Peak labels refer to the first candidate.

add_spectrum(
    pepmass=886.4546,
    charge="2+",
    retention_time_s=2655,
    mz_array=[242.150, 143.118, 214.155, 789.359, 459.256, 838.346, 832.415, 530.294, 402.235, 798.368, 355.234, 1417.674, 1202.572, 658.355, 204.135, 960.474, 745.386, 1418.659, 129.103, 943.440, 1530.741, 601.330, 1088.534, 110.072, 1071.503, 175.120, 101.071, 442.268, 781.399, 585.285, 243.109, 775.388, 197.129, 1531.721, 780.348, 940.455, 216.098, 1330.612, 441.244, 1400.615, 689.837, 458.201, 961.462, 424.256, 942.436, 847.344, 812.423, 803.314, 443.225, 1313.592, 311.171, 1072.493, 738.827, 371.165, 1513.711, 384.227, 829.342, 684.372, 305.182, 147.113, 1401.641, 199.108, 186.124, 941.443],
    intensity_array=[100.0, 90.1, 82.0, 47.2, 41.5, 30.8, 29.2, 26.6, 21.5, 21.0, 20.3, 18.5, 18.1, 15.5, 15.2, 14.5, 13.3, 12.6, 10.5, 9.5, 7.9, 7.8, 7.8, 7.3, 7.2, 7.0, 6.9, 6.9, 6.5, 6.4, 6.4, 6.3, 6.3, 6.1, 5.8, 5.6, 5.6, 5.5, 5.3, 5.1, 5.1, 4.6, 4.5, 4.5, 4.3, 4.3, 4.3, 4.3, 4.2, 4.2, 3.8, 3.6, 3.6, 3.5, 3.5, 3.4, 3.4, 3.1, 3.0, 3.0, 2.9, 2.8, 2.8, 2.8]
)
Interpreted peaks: 147.113 (y1 +K); 204.135 (y2 +G); 305.182 (y3 +T); 402.235 (y4 +P); 459.256 (y5 +G); 530.294 (y6 +A); 601.330 (y7 +A); 658.355 (y8 +G); 745.386 (y9 +S); 832.415 (y10 +S); 960.474 (y11 +Q); 1088.534 (y12 +Q); 1202.572 (y13 +N); 1417.674 (y15 +SQ); 1530.741 (y16 +L); 242.150 (b2 +(cam)-LA); 355.234 (b3 +L); 442.268 (b4 +S); 684.372 (b6 +QN); 812.423 (b7 +Q); 129.103 (y1-H2O); 186.124 (y2-H2O); 384.227 (y4-H2O); 441.244 (y5-H2O); 943.440 (y11-NH3); 1071.503 (y12-NH3); 1513.711 (y16-NH3); 424.256 (b4-H2O); 143.118 (a1); 214.155 (a2); 199.108 (internal PT); 216.098 (internal SQ); 243.109 (internal QN); 371.165 (internal QNQ); 443.225 (internal LSQN); 458.201 (internal SQNQ); 101.071 (imm(Q))
Candidates, best first:
1. (cam)-LALSQNQQSSGAAGPTGK: medium

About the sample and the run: Organisms in this study: Escherichia coli and Homo sapiens. Experimental condition: strain: HEK-293; material: cells; method: Q Exactive, data-dependent HCD, unlabeled. Cleavage enzyme: trypsin. The spectra were recorded with HCD fragmentation.